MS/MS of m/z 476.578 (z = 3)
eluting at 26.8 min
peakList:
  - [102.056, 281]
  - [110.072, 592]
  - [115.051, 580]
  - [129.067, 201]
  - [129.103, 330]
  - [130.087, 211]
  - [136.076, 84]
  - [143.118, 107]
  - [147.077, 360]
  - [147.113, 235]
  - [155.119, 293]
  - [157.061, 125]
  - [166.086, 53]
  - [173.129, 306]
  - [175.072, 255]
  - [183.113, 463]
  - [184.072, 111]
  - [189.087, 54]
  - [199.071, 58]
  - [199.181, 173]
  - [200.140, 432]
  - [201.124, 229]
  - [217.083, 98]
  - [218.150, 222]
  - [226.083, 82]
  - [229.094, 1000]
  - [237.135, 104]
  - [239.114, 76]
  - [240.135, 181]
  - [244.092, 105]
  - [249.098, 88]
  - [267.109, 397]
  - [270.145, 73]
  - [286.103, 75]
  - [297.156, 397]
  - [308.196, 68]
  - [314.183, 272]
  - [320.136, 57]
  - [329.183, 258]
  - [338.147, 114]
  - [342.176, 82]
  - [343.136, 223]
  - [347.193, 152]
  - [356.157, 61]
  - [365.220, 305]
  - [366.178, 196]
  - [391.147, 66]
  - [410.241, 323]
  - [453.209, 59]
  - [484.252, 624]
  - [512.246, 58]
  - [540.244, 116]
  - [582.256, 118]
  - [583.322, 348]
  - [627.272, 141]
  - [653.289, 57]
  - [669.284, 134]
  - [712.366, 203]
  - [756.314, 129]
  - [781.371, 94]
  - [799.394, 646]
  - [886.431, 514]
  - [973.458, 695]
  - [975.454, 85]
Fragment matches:
ion	m/z
y1 +K	147.11
y2 +A	218.15
y3 +E	347.19
y4 +H	484.25
y5 +V	583.32
y6 +E	712.37
y7 +S	799.39
y8 +S	886.43
y9 +S	973.46
b2 +GG	115.05
b3 +N	229.09
b4 +I	342.18
y1-18	129.10
y1-17	130.09
y2-18	200.14
y2-17	201.12
y3-18	329.18
a4	314.18
SS-28 internal	147.08
SS-18 internal	157.06
SS internal	175.07
SE-28 internal	189.09
SE-18 internal	199.07
SE internal	217.08
VH internal	237.14
HE-28 internal	239.11
HE-18 internal	249.10
HE internal	267.11
HEA-18 internal	320.14
HEA internal	338.15
EVH internal	366.18
SSSE internal	391.15
SEVH internal	453.21
imm. E	102.06
imm. H	110.07
Plausible peptides:
- GGNILSSSEVHEAK, 99%
Mods: none | Molecular formula: C59H98N18O23 | Bond coverage: 12 of 13 | Precursor neutral mass: 1426.712 Da | Order not shown by the fragments: none

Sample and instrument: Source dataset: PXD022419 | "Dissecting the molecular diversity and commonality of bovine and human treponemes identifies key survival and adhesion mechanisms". Recorded for this sample: material: cell pellet. For digestion, trypsin was used. Mass spectrometer: Q Exactive.